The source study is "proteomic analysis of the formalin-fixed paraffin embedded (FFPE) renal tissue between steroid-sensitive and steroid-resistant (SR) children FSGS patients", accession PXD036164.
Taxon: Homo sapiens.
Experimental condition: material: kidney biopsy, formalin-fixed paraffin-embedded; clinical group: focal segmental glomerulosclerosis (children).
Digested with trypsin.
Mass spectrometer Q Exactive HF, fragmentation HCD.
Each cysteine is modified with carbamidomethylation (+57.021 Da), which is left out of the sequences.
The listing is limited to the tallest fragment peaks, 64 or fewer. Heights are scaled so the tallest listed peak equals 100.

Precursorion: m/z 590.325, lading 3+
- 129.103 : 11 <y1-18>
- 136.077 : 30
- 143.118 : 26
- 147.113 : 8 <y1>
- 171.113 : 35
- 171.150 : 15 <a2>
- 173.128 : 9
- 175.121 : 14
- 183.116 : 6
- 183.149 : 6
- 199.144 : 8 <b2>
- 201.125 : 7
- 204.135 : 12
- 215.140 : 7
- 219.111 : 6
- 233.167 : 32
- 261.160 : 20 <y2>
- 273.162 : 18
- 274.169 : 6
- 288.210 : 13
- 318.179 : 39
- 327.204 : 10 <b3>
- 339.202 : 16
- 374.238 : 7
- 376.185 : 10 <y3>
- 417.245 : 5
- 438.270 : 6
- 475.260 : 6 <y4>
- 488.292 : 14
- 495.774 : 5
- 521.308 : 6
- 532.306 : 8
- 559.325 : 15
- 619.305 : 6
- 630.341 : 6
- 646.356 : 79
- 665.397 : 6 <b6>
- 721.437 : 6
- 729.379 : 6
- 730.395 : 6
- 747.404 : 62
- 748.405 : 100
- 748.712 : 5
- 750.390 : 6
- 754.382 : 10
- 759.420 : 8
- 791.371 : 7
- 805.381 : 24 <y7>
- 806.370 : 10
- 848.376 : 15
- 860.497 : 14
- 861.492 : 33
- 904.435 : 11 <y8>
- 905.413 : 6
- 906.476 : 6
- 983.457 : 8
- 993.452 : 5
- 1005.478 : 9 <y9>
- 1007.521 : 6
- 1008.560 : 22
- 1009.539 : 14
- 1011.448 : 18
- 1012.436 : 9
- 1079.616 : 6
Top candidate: VVQPIQVTVSENVDNK 90%
PTMs: none; Share of listed intensity explained: 14%; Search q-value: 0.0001; Protein match: Low-density lipoprotein receptor-related protein 2 (LRP2, P98164); Protein positions: 4535-4550; Order not fixed by the main ion series: P4-Q6, S10-N12